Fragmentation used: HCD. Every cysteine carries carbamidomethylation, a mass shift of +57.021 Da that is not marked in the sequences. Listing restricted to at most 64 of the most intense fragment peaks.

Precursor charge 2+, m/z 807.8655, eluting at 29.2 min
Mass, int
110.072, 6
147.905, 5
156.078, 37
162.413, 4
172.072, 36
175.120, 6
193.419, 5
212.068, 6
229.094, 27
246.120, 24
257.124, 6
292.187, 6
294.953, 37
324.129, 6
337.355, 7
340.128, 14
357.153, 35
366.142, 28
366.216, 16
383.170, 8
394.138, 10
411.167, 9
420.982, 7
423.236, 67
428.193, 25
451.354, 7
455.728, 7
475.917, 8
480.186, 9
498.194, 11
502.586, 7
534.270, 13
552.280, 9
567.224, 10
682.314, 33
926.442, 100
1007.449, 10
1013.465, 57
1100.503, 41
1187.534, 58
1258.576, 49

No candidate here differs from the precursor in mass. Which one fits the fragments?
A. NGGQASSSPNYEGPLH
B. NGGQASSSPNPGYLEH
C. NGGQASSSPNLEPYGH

A

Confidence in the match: confident
Fragment ions:
* 156.078 = y1 +H
* 366.216 = y3 +PL
* 423.236 = y4 +G
* 552.280 = y5 +E
* 926.442 = y8 +PNY
* 1013.465 = y9 +S
* 1100.503 = y10 +S
* 1187.534 = y11 +S
* 1258.576 = y12 +A
* 172.072 = b2 +NG
* 229.094 = b3 +G
* 357.153 = b4 +Q
* 428.193 = b5 +A
* 534.270 = y5-18
* 212.068 = b3-17
* 340.128 = b4-17
* 411.167 = b5-17
* 498.194 = b6-17
* 257.124 = GQA internal
* 110.072 = immonium H